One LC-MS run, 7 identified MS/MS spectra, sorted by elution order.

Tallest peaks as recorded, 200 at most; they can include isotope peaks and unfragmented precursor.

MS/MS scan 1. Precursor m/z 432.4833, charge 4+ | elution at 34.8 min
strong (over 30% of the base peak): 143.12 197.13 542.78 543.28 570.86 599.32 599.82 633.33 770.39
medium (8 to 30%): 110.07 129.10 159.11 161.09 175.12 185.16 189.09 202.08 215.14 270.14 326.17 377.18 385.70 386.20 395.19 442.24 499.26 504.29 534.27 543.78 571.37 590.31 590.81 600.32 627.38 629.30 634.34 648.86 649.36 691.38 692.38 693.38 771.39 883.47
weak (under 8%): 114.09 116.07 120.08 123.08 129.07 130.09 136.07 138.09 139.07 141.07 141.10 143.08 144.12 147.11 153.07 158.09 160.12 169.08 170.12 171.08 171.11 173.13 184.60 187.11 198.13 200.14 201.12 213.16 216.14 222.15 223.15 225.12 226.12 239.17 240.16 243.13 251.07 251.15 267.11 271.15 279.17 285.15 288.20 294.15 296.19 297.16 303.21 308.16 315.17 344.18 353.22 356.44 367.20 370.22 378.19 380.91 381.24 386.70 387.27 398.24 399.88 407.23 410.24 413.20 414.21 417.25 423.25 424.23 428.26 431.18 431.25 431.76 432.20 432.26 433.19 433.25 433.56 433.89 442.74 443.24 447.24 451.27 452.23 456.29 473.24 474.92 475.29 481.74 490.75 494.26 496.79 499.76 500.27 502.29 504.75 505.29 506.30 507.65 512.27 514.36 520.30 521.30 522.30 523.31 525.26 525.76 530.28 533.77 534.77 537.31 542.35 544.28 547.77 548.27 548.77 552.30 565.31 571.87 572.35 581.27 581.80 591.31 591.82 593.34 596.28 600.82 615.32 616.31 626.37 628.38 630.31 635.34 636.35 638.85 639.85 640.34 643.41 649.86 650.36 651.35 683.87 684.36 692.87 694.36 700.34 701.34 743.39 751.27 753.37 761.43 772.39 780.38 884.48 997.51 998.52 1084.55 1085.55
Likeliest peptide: EITSVLSNLHESNKR, 99%
Theoretical neutral mass: 1725.9010 Da | Precursor error: +1.8 ppm | Precursor neutral mass: 1725.904 Da
Fragment matches: y1 (175.12); y2 (303.21); y3 (417.25); y4 (504.29); y5 (633.33); y6 (770.39); y6²⁺ (385.70); y7 (883.47); y7²⁺ (442.24); y8 (997.51); y8²⁺ (499.26); y9 (1084.55); y9²⁺ (542.78); y10²⁺ (599.32); y10³⁺ (399.88); y11²⁺ (648.86); y12²⁺ (692.38); b2 (243.13); b3 (344.18); y1-NH3 (158.09); y5-H2O (615.32); y5-H2O²⁺ (308.16); y6-NH3²⁺ (377.18); y8-NH3²⁺ (490.75); y9-H2O²⁺ (533.77); y9-NH3²⁺ (534.27); y10-H2O²⁺ (590.31); y11-NH3²⁺ (640.34); b2-H2O (225.12); b3-H2O (326.17); b4-H2O (413.20); b5-H2O (512.27); a2 (215.14); int. SV-CO (159.11); int. TS-CO (161.09); int. TS-H2O (171.08); int. LS-CO (173.13); int. VL-CO (185.16); int. SV (187.11); int. TS (189.09); int. LS (201.12); int. SN (202.08); int. VL (213.16); int. LH-CO (223.15); int. LH (251.15); int. HE (267.11); int. LSN-H2O (297.16); int. LSN (315.17); int. SNLH (452.23); immonium H (110.07); int. SV-CO+i (160.12); a2+i (216.14); y6²⁺+i (386.20); y6²⁺+2i (386.70); y7²⁺+i (442.74); y7²⁺+2i (443.24); y8²⁺+i (499.76); y8²⁺+2i (500.27); y9-NH3²⁺+i (534.77); y9²⁺+i (543.28); y9²⁺+2i (543.78); y9²⁺+3i (544.28); y10-H2O²⁺+i (590.81); y10-H2O²⁺+2i (591.31); y10-H2O²⁺+3i (591.82); y10²⁺+i (599.82); y10²⁺+2i (600.32); y10²⁺+3i (600.82); y5+i (634.34); y5+2i (635.34); y11²⁺+i (649.36); y11²⁺+2i (649.86); y11²⁺+3i (650.36); y12²⁺+i (692.87); y12²⁺+2i (693.38); y6+i (771.39); y6+2i (772.39); y7+i (884.48); y8+i (998.52); y9+i (1085.55)

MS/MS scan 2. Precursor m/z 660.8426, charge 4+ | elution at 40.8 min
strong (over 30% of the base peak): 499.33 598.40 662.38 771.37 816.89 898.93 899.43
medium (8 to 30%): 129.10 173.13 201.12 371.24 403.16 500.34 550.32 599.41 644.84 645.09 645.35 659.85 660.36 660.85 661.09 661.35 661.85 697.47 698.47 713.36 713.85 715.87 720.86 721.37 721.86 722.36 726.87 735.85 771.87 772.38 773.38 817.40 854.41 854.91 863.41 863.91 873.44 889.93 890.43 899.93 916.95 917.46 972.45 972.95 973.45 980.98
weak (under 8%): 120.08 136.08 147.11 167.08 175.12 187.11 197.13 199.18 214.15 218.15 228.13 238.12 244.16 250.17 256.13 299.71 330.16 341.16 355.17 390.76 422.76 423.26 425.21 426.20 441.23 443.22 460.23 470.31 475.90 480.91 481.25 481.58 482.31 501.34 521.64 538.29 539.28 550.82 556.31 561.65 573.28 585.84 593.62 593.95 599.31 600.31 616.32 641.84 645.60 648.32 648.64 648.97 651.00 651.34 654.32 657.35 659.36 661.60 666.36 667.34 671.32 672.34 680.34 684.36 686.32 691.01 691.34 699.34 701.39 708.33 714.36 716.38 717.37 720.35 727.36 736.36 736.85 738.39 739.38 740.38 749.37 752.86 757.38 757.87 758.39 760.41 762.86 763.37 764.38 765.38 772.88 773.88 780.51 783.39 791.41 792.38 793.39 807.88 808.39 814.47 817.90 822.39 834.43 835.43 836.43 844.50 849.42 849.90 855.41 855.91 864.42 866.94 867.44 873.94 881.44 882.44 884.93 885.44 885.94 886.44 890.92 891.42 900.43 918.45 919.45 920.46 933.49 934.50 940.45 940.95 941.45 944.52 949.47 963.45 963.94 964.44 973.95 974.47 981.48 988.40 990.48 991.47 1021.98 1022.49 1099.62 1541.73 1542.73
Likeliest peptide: SLEKDFKFDM[Oxidation]NVAPSAM[Oxidation]VVPVRK, 99%
Theoretical neutral mass: 2639.3451 Da | Precursor error: -1.5 ppm | Precursor neutral mass: 2639.341 Da
Fragment matches: y1 (147.11); y4 (499.33); y4²⁺ (250.17); y5 (598.40); y5²⁺ (299.71); y6 (697.47); y7 (844.50); y7²⁺ (422.76); y10 (1099.62); y10²⁺ (550.32); y11²⁺ (585.84); b2 (201.12); b3 (330.16); b5 (573.28); b6 (720.35); b11²⁺ (686.32); b12²⁺ (735.85); b13 (1541.73); b13²⁺ (771.37); b15²⁺ (863.41); b16²⁺ (898.93); b17²⁺ (972.45); b17³⁺ (648.64); b18²⁺ (1021.98); y1-H2O (129.10); y4-NH3 (482.31); y7-CH4SO (780.51); y7-CH4SO²⁺ (390.76); b4-NH3 (441.23); b13-NH3²⁺ (762.86); b15-H2O²⁺ (854.41); b16-H2O²⁺ (889.93); b17-H2O²⁺ (963.45); a2 (173.13); parent-CH4SO⁴⁺ (644.84); parent⁴⁺ (660.85); int. VP (197.13); int. APS-H2O (238.12); int. APS (256.13); int. PSAM[Oxidation] (403.16); immonium F (120.08); y7²⁺+i (423.26); y4+i (500.34); y4+2i (501.34); y10²⁺+i (550.82); y5+i (599.41); parent-CH4SO⁴⁺+i (645.09); parent-CH4SO⁴⁺+2i (645.35); parent-CH4SO⁴⁺+3i (645.60); parent⁴⁺+i (661.09); parent⁴⁺+2i (661.35); parent⁴⁺+3i (661.60); y6+i (698.47); b12²⁺+i (736.36); b12²⁺+2i (736.85); b13²⁺+i (771.87); b13²⁺+2i (772.38); b13²⁺+3i (772.88); b15-H2O²⁺+i (854.91); b15-H2O²⁺+2i (855.41); b15-H2O²⁺+3i (855.91); b15²⁺+i (863.91); b15²⁺+2i (864.42); b16-H2O²⁺+i (890.43); b16-H2O²⁺+2i (890.92); b16-H2O²⁺+3i (891.42); b16²⁺+i (899.43); b16²⁺+2i (899.93); b16²⁺+3i (900.43); b17-H2O²⁺+i (963.94); b17-H2O²⁺+2i (964.44); b17²⁺+i (972.95); b17²⁺+2i (973.45); b17²⁺+3i (973.95); b18²⁺+i (1022.49); b13+i (1542.73)

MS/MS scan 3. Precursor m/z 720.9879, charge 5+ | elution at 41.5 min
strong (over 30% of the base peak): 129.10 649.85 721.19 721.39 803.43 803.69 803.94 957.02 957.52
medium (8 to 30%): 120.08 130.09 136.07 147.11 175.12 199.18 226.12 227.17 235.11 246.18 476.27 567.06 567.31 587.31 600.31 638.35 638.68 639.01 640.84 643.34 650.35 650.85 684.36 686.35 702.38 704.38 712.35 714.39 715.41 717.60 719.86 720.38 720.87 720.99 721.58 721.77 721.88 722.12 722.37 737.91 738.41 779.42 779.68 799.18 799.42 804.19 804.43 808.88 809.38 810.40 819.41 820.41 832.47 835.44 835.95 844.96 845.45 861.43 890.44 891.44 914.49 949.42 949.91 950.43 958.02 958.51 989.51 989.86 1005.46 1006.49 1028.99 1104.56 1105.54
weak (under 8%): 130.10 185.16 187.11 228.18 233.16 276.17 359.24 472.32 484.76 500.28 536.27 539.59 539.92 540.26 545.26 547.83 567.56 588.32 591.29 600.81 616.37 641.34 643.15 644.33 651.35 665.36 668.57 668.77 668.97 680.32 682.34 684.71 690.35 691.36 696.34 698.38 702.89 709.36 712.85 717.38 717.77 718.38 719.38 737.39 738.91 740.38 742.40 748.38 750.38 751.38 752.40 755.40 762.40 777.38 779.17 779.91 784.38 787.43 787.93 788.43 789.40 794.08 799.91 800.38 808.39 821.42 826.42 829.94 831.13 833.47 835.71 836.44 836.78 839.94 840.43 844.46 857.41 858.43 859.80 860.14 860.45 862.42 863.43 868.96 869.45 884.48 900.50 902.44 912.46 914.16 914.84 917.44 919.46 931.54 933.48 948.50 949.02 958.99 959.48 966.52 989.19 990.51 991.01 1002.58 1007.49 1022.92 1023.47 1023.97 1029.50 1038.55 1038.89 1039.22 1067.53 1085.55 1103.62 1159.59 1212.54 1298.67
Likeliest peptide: DFKPPYIYSHVNKVPQNVAGDKTAVKLDTEVK, 99%
Theoretical neutral mass: 3599.8988 Da | Precursor error: +1.2 ppm | Precursor neutral mass: 3599.903 Da
Fragment matches: y1 (147.11); y2 (246.18); y4 (476.27); y5 (591.29); y6 (704.38); y7 (832.47); y8 (931.54); y9 (1002.58); y10 (1103.62); y11²⁺ (616.37); y13²⁺ (702.38); y14²⁺ (737.91); y15²⁺ (787.43); y16²⁺ (844.46); y18²⁺ (957.02); y18³⁺ (638.35); y24³⁺ (859.80); y25³⁺ (914.16); y28³⁺ (1038.55); b6 (748.38); b20³⁺ (752.40); b26³⁺ (966.52); y1-H2O (129.10); y1-NH3 (130.09); y12-NH3²⁺ (665.36); b8-H2O (1006.49); b16-H2O²⁺ (948.50); a2 (235.11); parent-H2O⁵⁺ (717.38); parent⁵⁺ (720.99); immonium F (120.08); immonium Y (136.07); y1-H2O+i (130.10); y18³⁺+i (638.68); y18³⁺+2i (639.01); y13²⁺+i (702.89); parent⁵⁺+i (721.19); parent⁵⁺+2i (721.39); parent⁵⁺+3i (721.58); y14²⁺+i (738.41); y14²⁺+2i (738.91); y15²⁺+i (787.93); y15²⁺+2i (788.43); y16²⁺+i (844.96); y24³⁺+i (860.14); y25³⁺+i (914.49); y18²⁺+i (957.52); y18²⁺+2i (958.02); b8-H2O+i (1007.49); y28³⁺+i (1038.89); y28³⁺+2i (1039.22)

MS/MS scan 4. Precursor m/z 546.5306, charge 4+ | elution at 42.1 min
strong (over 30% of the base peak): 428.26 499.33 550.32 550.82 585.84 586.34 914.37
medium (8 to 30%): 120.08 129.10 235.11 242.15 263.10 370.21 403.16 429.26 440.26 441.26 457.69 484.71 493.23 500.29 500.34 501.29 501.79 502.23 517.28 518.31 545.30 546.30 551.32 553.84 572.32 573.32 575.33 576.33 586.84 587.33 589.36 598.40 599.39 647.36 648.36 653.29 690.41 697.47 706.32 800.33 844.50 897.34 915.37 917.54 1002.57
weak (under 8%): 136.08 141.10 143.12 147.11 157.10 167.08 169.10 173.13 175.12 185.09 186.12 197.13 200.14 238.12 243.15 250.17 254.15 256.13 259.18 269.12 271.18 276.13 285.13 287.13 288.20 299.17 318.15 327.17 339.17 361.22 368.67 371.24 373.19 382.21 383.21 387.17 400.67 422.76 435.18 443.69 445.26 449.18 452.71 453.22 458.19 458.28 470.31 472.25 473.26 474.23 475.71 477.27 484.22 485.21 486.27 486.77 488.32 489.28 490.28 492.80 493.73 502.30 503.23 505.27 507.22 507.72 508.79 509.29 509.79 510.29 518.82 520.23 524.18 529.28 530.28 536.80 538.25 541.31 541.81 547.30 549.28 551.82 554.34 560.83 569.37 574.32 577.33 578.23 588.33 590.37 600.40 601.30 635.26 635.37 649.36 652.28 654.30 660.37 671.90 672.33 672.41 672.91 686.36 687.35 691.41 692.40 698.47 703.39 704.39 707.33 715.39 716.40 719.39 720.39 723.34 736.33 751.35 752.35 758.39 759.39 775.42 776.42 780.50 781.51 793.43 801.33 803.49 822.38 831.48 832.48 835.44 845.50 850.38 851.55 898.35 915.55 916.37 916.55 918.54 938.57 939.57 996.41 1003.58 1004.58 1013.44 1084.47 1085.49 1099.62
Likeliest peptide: DFKFDM[Oxidation]NVAPSAM[Oxidation]VVPVRK, 99%
Theoretical neutral mass: 2182.0915 Da | Precursor error: +0.8 ppm | Precursor neutral mass: 2182.093 Da
Fragment matches: y1 (147.11); y4 (499.33); y4²⁺ (250.17); y5 (598.40); y5³⁺ (200.14); y6 (697.47); y7 (844.50); y7²⁺ (422.76); y8 (915.55); y8²⁺ (458.28); y9 (1002.57); y10 (1099.62); y10²⁺ (550.32); y11²⁺ (585.84); y12²⁺ (635.37); b2 (263.10); b5 (653.29); b6 (800.33); b6²⁺ (400.67); b7 (914.37); b7²⁺ (457.69); b8 (1013.44); b8²⁺ (507.22); b9 (1084.47); y1-H2O (129.10); y7-CH4SO (780.50); y8-CH4SO (851.55); y9-CH4SO (938.57); y10-CH4SO²⁺ (518.31); y10-H2O²⁺ (541.31); y10-NH3²⁺ (541.81); y11-CH4SO²⁺ (553.84); b3-H2O (373.19); b5-H2O²⁺ (318.15); b6-CH4SO (736.33); b7-CH4SO (850.38); b7-NH3 (897.34); b7-NH3²⁺ (449.18); b8-NH3 (996.41); a2 (235.11); int. AP-CO (141.10); int. PS-CO (157.10); int. PS-H2O (167.08); int. AP (169.10); int. PS (185.09); int. VP (197.13); int. APS-H2O (238.12); int. APS (256.13); int. APSA (327.17); int. NVAP (382.21); int. PSAM[Oxidation] (403.16); int. PSAM[Oxidation]V (502.23); int. FDM[Oxidation]N (524.18); int. PSAM[Oxidation]VV (601.30); immonium F (120.08); int. NVAP+i (383.21); b7²⁺+i (458.19); int. PSAM[Oxidation]V+i (503.23); b8²⁺+i (507.72); y10-CH4SO²⁺+i (518.82); y10²⁺+i (550.82); y10²⁺+2i (551.32); y10²⁺+3i (551.82); y11-CH4SO²⁺+i (554.34); y11²⁺+i (586.34); y11²⁺+2i (586.84); b5+i (654.30); y6+i (698.47); y7-CH4SO+i (781.51); b6+i (801.33); y7+i (845.50); b7-NH3+i (898.35); b7+i (915.37); b7+2i (916.37); y8+i (916.55); y9-CH4SO+i (939.57); y9+i (1003.58); y9+2i (1004.58)

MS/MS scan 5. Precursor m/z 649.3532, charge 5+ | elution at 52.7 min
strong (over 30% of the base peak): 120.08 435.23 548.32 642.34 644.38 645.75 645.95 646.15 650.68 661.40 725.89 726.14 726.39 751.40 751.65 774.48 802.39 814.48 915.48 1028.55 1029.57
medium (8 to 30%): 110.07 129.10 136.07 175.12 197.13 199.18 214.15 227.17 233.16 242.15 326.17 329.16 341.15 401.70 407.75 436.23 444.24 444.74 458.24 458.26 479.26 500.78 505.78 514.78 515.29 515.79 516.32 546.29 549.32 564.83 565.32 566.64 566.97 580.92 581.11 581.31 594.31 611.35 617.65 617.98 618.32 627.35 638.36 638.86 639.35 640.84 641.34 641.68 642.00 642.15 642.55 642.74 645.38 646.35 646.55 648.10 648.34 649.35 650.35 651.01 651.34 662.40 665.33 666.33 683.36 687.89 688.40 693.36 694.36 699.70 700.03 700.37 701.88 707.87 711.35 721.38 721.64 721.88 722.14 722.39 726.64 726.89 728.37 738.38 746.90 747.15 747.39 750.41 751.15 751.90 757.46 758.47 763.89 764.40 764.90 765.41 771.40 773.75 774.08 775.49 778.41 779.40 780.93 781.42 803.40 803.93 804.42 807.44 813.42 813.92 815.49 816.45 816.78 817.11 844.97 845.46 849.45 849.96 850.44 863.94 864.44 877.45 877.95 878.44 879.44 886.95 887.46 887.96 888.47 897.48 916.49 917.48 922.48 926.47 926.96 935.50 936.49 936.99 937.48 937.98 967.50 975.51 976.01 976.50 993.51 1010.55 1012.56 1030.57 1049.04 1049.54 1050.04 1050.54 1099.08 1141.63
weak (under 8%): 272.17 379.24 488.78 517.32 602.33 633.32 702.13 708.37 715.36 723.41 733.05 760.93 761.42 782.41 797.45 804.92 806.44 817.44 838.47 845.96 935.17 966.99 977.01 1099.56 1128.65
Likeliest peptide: QLTPNEIKELEHLHDAVFVNTGLQNVRK, 90%
Theoretical neutral mass: 3241.7208 Da | Precursor error: +2.7 ppm | Precursor neutral mass: 3241.730 Da
Fragment matches: y4 (516.32); y5 (644.38); y6 (757.46); y6²⁺ (379.24); y7 (814.48); y7²⁺ (407.75); y7³⁺ (272.17); y9 (1029.57); y9²⁺ (515.29); y10 (1128.65); y10²⁺ (564.83); y11²⁺ (638.36); y12²⁺ (687.89); y13²⁺ (723.41); y14²⁺ (780.93); y15²⁺ (849.45); y15³⁺ (566.64); y20³⁺ (773.75); y21³⁺ (816.45); y24³⁺ (935.17); y25³⁺ (967.50); b2 (242.15); y1-H2O (129.10); y5-NH3 (627.35); y7-NH3 (797.45); y9-NH3 (1012.56); y16-NH3²⁺ (897.48); b3-NH3 (326.17); b6-H2O (665.33); b7-H2O (778.41); b7-NH3 (779.40); b11-H2O²⁺ (639.35); b12-H2O²⁺ (707.87); b16-NH3²⁺ (926.47); b17-H2O²⁺ (975.51); b17-NH3²⁺ (976.01); b18-H2O²⁺ (1049.04); b18-NH3²⁺ (1049.54); b19-NH3²⁺ (1099.08); a2 (214.15); parent-H2O⁵⁺ (645.75); parent-NH3⁵⁺ (645.95); parent⁵⁺ (649.35); int. PNE (341.15); immonium H (110.07); immonium F (120.08); y9²⁺+i (515.79); y4+i (517.32); y11²⁺+i (638.86); y5+i (645.38); parent-NH3⁵⁺+i (646.15); parent-NH3⁵⁺+2i (646.35); parent-NH3⁵⁺+3i (646.55); b6-H2O+i (666.33); y12²⁺+i (688.40); b12-H2O²⁺+i (708.37); y6+i (758.47); y20³⁺+i (774.08); y7+i (815.49); y21³⁺+i (816.78); y21³⁺+2i (817.11); y21³⁺+3i (817.44); y15²⁺+i (849.96); b16-NH3²⁺+i (926.96); y24³⁺+i (935.50); b17-NH3²⁺+i (976.50); b17-NH3²⁺+2i (977.01); y9+i (1030.57); b18-NH3²⁺+i (1050.04); b18-NH3²⁺+2i (1050.54)

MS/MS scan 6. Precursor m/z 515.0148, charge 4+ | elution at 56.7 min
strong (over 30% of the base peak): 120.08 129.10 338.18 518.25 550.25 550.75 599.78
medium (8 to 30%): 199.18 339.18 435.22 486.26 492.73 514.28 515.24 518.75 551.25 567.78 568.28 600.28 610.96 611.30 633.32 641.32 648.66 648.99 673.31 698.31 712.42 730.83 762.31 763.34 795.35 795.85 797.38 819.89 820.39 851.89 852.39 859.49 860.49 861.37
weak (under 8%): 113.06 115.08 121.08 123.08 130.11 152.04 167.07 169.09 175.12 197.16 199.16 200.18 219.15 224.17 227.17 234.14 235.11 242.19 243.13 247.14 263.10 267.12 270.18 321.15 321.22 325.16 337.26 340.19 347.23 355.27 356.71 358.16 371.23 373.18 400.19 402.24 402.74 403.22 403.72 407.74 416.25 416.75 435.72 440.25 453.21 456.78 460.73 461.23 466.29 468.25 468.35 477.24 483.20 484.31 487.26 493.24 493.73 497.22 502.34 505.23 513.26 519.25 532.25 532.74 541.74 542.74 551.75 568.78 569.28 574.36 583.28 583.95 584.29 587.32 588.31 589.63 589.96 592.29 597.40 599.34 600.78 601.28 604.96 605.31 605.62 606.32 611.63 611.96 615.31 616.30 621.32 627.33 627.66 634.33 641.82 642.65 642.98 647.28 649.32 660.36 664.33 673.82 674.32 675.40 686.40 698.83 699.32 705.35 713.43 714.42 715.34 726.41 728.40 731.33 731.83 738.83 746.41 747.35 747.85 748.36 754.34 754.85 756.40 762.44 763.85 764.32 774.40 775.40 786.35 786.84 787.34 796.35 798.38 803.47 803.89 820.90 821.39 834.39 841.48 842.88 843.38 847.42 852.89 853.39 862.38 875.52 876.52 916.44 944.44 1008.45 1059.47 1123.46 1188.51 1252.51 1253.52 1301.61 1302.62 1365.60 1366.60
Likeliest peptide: LIKIEDFVDDM[Oxidation]LRDYR, 99%
Theoretical neutral mass: 2056.0299 Da | Precursor error: +0.1 ppm | Precursor neutral mass: 2056.030 Da
Fragment matches: y1 (175.12); y2 (338.18); y3 (453.21); y6²⁺ (435.22); y7²⁺ (492.73); y8²⁺ (550.25); y9²⁺ (599.78); y9³⁺ (400.19); y10²⁺ (673.31); y11²⁺ (730.83); y12²⁺ (795.35); y13²⁺ (851.89); y14³⁺ (610.96); y15³⁺ (648.66); b2 (227.17); b3 (355.27); b4 (468.35); b5 (597.40); b6 (712.42); b6²⁺ (356.71); b7 (859.49); y2-NH3 (321.15); y6-CH4SO²⁺ (403.22); y7-CH4SO²⁺ (460.73); y8-CH4SO²⁺ (518.25); y9-CH4SO²⁺ (567.78); y10-CH4SO²⁺ (641.32); y11-CH4SO²⁺ (698.83); y12-NH3²⁺ (786.84); y13-CH4SO²⁺ (819.89); y13-H2O²⁺ (842.88); y13-NH3²⁺ (843.38); b3-H2O (337.26); b7-H2O (841.48); a2 (199.18); int. FV-CO (219.15); int. DF-CO (235.11); int. IK (242.19); int. IE (243.13); int. FV (247.14); int. DF (263.10); int. IED (358.16); int. KIE (371.23); int. IKIE (484.31); int. KIED (486.26); int. IEDF (505.23); int. DM[Oxidation]LR (532.25); immonium F (120.08); immonium F+i (121.08); a2+i (200.18); y2+i (339.18); y2+2i (340.19); y6-CH4SO²⁺+i (403.72); y6²⁺+i (435.72); y7-CH4SO²⁺+i (461.23); int. KIED+i (487.26); y7²⁺+i (493.24); y7²⁺+2i (493.73); y8-CH4SO²⁺+i (518.75); y8-CH4SO²⁺+2i (519.25); y8²⁺+i (550.75); y8²⁺+2i (551.25); y8²⁺+3i (551.75); y9-CH4SO²⁺+i (568.28); y9-CH4SO²⁺+2i (568.78); y9²⁺+i (600.28); y9²⁺+2i (600.78); y9²⁺+3i (601.28); y14³⁺+i (611.30); y14³⁺+2i (611.63); y14³⁺+3i (611.96); y10-CH4SO²⁺+i (641.82); y15³⁺+i (648.99); y15³⁺+2i (649.32); y10²⁺+i (673.82); y10²⁺+2i (674.32); b6+i (713.43); b6+2i (714.42); y11²⁺+i (731.33); y11²⁺+2i (731.83); y12-NH3²⁺+i (787.34); y12²⁺+i (795.85); y12²⁺+2i (796.35); y13-CH4SO²⁺+i (820.39); y13-CH4SO²⁺+2i (820.90); y13²⁺+i (852.39); y13²⁺+2i (852.89); y13²⁺+3i (853.39); b7+i (860.49)

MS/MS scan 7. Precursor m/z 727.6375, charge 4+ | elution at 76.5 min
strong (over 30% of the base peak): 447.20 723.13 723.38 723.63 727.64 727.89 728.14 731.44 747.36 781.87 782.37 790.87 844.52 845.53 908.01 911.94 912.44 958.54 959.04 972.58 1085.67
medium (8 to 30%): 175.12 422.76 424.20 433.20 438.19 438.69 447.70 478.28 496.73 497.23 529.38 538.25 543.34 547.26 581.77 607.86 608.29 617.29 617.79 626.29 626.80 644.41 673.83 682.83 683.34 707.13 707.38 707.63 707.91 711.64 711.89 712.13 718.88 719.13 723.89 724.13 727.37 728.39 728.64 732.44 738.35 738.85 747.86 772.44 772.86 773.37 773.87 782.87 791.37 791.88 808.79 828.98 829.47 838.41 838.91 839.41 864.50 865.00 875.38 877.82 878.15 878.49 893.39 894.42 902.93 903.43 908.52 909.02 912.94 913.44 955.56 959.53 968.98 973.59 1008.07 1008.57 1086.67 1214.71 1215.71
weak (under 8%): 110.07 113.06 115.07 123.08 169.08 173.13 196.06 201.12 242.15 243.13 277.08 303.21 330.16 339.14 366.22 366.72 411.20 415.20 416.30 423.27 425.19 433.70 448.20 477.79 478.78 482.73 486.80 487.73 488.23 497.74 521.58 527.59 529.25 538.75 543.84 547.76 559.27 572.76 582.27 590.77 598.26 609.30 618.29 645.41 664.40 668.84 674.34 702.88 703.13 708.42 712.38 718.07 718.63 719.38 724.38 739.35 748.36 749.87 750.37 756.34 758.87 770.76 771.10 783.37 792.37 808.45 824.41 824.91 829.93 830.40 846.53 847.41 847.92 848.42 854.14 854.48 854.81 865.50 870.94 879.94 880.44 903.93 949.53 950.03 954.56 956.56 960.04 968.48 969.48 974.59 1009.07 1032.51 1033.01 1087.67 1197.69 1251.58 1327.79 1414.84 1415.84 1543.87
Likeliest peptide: EM[Oxidation]AHLGTHVTSAIESIELQISDLLKR, 98%
Theoretical neutral mass: 2906.5172 Da | Precursor error: +1.3 ppm | Precursor neutral mass: 2906.521 Da
Fragment matches: y1 (175.12); y2 (303.21); y3 (416.30); y4 (529.38); y5 (644.41); y6 (731.44); y6²⁺ (366.22); y7 (844.52); y7²⁺ (422.76); y8 (972.58); y8²⁺ (486.80); y9 (1085.67); y9²⁺ (543.34); y10 (1214.71); y10²⁺ (607.86); y11 (1327.79); y11²⁺ (664.40); y13 (1543.87); y13²⁺ (772.44); y14²⁺ (828.98); y15²⁺ (864.50); y16²⁺ (908.01); y17²⁺ (958.54); y18²⁺ (1008.07); y19³⁺ (718.07); y21³⁺ (770.76); y22³⁺ (808.45); y23³⁺ (854.14); y24³⁺ (877.82); b2 (277.08); b5 (598.26); b7 (756.34); b8 (893.39); b8²⁺ (447.20); b9²⁺ (496.73); b10²⁺ (547.26); b11²⁺ (590.77); b12 (1251.58); b12²⁺ (626.29); b13²⁺ (682.83); b14²⁺ (747.36); b15²⁺ (790.87); b15³⁺ (527.59); b16²⁺ (847.41); b17²⁺ (911.94); b17³⁺ (608.29); b18²⁺ (968.48); b19²⁺ (1032.51); y8-NH3 (955.56); y8-H2O²⁺ (477.79); y8-NH3²⁺ (478.28); y10-NH3 (1197.69); y17-H2O²⁺ (949.53); b8-H2O (875.38); b8-H2O²⁺ (438.19); b9-H2O²⁺ (487.73); b10-H2O²⁺ (538.25); b11-H2O²⁺ (581.77); b12-H2O²⁺ (617.29); b13-H2O²⁺ (673.83); b14-H2O²⁺ (738.35); b15-H2O²⁺ (781.87); b16-H2O²⁺ (838.41); b17-H2O²⁺ (902.93); parent-CH4SO⁴⁺ (711.64); parent-H2O⁴⁺ (723.13); parent-NH3⁴⁺ (723.38); parent⁴⁺ (727.64); int. VT-CO (173.13); int. VT (201.12); int. LQ (242.15); int. IE (243.13); int. IES (330.16); immonium H (110.07); y6²⁺+i (366.72); y7²⁺+i (423.27); b8-H2O²⁺+i (438.69); b8²⁺+i (447.70); b8²⁺+2i (448.20); y8-NH3²⁺+i (478.78); b9-H2O²⁺+i (488.23); b9²⁺+i (497.23); b9²⁺+2i (497.74); b10-H2O²⁺+i (538.75); y9²⁺+i (543.84); b10²⁺+i (547.76); b11-H2O²⁺+i (582.27); b12-H2O²⁺+i (617.79); b12-H2O²⁺+2i (618.29); b12²⁺+i (626.80); y5+i (645.41); b13-H2O²⁺+i (674.34); b13²⁺+i (683.34); parent-CH4SO⁴⁺+i (711.89); parent-CH4SO⁴⁺+2i (712.13); parent-CH4SO⁴⁺+3i (712.38); parent-NH3⁴⁺+i (723.63); parent-NH3⁴⁺+2i (723.89); parent-NH3⁴⁺+3i (724.13); parent⁴⁺+i (727.89); parent⁴⁺+2i (728.14); parent⁴⁺+3i (728.39); y6+i (732.44); b14-H2O²⁺+i (738.85); b14²⁺+i (747.86); b14²⁺+2i (748.36); y21³⁺+i (771.10); b15-H2O²⁺+i (782.37); b15-H2O²⁺+2i (782.87); b15-H2O²⁺+3i (783.37); b15²⁺+i (791.37); b15²⁺+2i (791.88); b15²⁺+3i (792.37); y22³⁺+i (808.79); b16-H2O²⁺+i (838.91); b16-H2O²⁺+2i (839.41); y7+i (845.53); y7+2i (846.53); b16²⁺+i (847.92); b16²⁺+2i (848.42); y23³⁺+i (854.48); y23³⁺+2i (854.81); y15²⁺+i (865.00); y15²⁺+2i (865.50); y24³⁺+i (878.15); y24³⁺+2i (878.49); b17-H2O²⁺+i (903.43); b17-H2O²⁺+2i (903.93); y16²⁺+i (908.52); y16²⁺+2i (909.02); b17²⁺+i (912.44); b17²⁺+2i (912.94); b17²⁺+3i (913.44); y17-H2O²⁺+i (950.03); y8-NH3+i (956.56); y17²⁺+i (959.04); b18²⁺+i (968.98); b18²⁺+2i (969.48); y8+i (973.59); y8+2i (974.59); y18²⁺+i (1008.57); y18²⁺+2i (1009.07); b19²⁺+i (1033.01); y9+i (1086.67); y9+2i (1087.67); y10+i (1215.71)

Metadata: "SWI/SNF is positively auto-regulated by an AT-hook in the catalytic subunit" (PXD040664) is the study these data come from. Sampled organism(s): Saccharomyces cerevisiae. Experimental condition: material: purified SWI/SNF complex bound to nucleosomes; treatment: BS3 crosslinking; dose: 115 uM BS3; time: 2 h crosslinking. The peptides result from digestion with trypsin. The measurements used LTQ Orbitrap Elite as the mass spectrometer and HCD for fragmentation.